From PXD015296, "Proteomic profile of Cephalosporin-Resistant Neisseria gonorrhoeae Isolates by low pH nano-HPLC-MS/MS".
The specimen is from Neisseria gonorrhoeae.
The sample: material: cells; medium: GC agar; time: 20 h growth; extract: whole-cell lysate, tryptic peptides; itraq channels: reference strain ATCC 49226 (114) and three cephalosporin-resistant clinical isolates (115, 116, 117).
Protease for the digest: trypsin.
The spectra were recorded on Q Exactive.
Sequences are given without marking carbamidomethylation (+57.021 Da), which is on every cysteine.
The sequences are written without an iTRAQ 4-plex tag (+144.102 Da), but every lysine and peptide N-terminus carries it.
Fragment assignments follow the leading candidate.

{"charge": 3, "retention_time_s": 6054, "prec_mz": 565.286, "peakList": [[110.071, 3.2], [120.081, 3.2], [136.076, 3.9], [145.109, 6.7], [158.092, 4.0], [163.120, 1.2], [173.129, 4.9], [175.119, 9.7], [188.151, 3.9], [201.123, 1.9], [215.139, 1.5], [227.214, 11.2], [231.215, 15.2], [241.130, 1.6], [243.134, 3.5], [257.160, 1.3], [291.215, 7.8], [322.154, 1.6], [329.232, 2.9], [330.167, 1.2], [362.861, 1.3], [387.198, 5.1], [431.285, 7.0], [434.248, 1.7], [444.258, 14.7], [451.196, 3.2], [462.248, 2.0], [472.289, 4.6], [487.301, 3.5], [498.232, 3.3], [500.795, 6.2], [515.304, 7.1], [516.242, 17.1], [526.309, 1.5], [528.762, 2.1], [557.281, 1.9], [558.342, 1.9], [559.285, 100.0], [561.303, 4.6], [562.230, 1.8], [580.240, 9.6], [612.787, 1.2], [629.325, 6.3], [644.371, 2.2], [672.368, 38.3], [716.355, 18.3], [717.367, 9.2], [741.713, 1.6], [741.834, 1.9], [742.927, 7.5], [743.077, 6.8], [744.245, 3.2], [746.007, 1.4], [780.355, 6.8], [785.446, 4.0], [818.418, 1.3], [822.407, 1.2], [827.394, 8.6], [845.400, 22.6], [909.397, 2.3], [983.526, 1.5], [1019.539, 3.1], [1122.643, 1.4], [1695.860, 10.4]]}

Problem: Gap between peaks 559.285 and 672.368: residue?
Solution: The difference is 113.083, which corresponds to leucine or isoleucine (L/I), residue mass 113.084.

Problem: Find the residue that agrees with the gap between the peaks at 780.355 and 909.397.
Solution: Observed 129.042, residue mass 129.043, matched to glutamate (E).

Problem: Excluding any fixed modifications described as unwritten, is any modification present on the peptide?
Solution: Yes, modified as follows: oxidation on M12.

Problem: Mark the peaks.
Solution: y1 175.119 | y2 322.154 | y3 451.196 | y4 580.240 | y6 780.355 | y7 909.397 | b2 329.232 | b3 444.258 | b4 559.285 | b5 672.368 | b6 785.446 | y1-NH3 158.092 | y3-CH4SO 387.198 | y4-CH4SO 516.242 | y4-H2O 562.230 | y5-CH4SO 629.325 | y6-CH4SO 716.355 | y7-CH4SO 845.400 | b8-H2O 983.526 | a1 188.151 | a5 644.371 | internal-SI-CO 173.129 | internal-SI 201.123 | internal-LE-CO 215.139 | internal-LE 243.134 | internal-LES 330.167 | whole tag 145.109

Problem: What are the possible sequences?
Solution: ALDDILESIEEM(+15.99)R (confidence 99%)

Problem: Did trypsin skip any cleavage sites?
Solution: No.

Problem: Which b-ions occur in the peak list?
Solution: b2, b3, b4, b5 and b6.